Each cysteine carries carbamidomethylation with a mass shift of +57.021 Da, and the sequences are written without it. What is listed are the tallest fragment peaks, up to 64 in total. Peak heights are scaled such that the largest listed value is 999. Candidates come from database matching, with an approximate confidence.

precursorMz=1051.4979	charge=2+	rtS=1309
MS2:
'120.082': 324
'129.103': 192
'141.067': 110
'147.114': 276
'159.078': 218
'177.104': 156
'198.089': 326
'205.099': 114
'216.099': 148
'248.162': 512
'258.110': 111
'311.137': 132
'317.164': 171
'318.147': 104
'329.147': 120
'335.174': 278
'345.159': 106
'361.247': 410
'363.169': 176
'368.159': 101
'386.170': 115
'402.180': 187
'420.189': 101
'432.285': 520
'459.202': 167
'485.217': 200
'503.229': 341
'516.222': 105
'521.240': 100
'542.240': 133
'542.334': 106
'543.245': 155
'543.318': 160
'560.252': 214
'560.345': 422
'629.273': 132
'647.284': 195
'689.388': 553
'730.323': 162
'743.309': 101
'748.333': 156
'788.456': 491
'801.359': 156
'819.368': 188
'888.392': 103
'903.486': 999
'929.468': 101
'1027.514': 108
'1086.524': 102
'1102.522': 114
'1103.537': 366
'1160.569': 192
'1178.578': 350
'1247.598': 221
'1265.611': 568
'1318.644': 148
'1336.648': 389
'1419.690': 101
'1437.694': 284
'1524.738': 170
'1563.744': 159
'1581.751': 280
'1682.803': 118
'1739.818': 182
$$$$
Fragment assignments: y8 = 903.486, y11 = 1265.611, y6 = 689.388, y4 = 432.285, y2 = 248.162, y7 = 788.456, y5 = 560.345, y3 = 361.247, y12 = 1336.648, y9-H2O = 1103.537, y10 = 1178.578, b6-H2O = 503.229, b3-H2O = 198.089, imm(F) = 120.082, y13 = 1437.694, y15 = 1581.751, a4 = 335.174, y1 = 147.114, y11-H2O = 1247.598, b2 = 159.078, b7-H2O = 560.252, b8-H2O = 647.284, y1-H2O = 129.103, y10-H2O = 1160.569, b10-H2O = 819.368, b5-H2O = 402.180, y17 = 1739.818, b4 = 363.169, y14 = 1524.738, y5-NH3 = 543.318, y15-H2O = 1563.744, int. GF-CO = 177.104, b9-H2O = 748.333, y12-H2O = 1318.644, b3 = 216.099, int. EQA-H2O = 311.137, int. EQA = 329.147, y16 = 1682.803, int. GF = 205.099, int. EQ = 258.110, b2-H2O = 141.067, b4-H2O = 345.159, y5-H2O = 542.334, y13-H2O = 1419.690, b5 = 420.189, b6 = 521.240
Likeliest peptide: GTGFGTGSTASGW[Dioxidation]DVEQALTK
Confidence in the match: high, 90%
PTMs: dioxidation on W13
Calculated mass: 2100.9600 Da
Error: +10.1 ppm
Intensity explained: 84%
Bond coverage: 18 of 20
Neutral mass: 2100.981 Da

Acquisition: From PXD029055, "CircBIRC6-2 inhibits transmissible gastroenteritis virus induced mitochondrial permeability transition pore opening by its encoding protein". Sampled organism(s): Sus scrofa domesticus. Recorded for this sample: strain: IPEC-J2; material: cells; genotype: overexpression of Flag-BIRC6-236aa; treatment: TGEV infection; dose: 1 MOI; time: 12 h after infection. The proteins underwent trypsin digestion. Instrument: Orbitrap Fusion Lumos (fragmentation by HCD).